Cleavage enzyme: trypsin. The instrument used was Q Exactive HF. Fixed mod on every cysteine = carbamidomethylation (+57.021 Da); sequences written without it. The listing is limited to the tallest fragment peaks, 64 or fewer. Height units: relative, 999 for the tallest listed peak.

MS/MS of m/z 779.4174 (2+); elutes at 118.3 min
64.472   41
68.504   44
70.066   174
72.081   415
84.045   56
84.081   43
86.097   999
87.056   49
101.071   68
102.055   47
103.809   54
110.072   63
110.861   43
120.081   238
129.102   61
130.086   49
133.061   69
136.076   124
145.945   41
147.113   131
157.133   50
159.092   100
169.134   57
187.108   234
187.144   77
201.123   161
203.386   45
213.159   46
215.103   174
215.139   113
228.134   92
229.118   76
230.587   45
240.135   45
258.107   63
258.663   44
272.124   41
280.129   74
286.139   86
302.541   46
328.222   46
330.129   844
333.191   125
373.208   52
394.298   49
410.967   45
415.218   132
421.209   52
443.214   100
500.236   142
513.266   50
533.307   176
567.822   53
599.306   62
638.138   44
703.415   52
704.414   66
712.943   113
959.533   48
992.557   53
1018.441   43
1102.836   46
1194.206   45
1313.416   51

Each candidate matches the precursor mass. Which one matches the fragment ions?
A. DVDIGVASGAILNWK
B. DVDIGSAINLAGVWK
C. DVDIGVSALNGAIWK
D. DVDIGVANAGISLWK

D.

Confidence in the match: almost certain
Assignments: {"V immonium": 72.08, "K-NH3 immonium": 84.08, "L/I immonium": 86.10, "N immonium": 87.06, "y1-H2O": 129.10, "y1-NH3": 130.09, "y1": 147.11, "W immonium": 159.09, "a2": 187.11, "IS internal": 201.12, "b2": 215.10, "GVA internal": 228.13, "DI internal": 229.12, "DIG internal": 286.14, "b3": 330.13, "y2": 333.19, "a4": 415.22, "b4": 443.21, "b5": 500.24, "y4": 533.31, "b6": 599.31, "y6": 703.42, "y9": 959.53}